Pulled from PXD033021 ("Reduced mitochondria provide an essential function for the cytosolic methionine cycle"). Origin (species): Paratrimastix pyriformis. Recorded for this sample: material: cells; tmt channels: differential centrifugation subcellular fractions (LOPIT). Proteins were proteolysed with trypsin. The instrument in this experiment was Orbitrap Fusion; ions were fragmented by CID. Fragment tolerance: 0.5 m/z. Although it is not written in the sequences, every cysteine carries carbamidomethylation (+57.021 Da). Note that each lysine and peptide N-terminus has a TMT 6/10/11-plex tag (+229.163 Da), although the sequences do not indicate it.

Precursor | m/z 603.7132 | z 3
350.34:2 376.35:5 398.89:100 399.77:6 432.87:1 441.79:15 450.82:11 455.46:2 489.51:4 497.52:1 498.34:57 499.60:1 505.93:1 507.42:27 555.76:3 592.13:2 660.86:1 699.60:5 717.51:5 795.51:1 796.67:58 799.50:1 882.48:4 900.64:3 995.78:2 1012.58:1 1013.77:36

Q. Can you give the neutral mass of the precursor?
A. 1808.118 Da, the result of (m/z minus 1.00728) times 3.

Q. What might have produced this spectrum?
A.
- LAADAQTLPPLLK | 99%

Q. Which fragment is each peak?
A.
350.34	y4(2+)
376.35	y1
398.89	y5(2+)
441.79	b7-H2O(2+)
450.82	b7(2+)
455.46	y6(2+)
489.51	y2
498.34	b8-H2O(2+)
507.42	b8(2+)
699.60	y4
717.51	b12(2+)
796.67	y5
799.50	b6
900.64	b7
1013.77	b8

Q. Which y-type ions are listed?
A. y1, y2, y4, y5 and y6.

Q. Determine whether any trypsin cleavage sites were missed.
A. Zero missed sites.

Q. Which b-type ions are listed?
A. b6, b7, b8 and b12.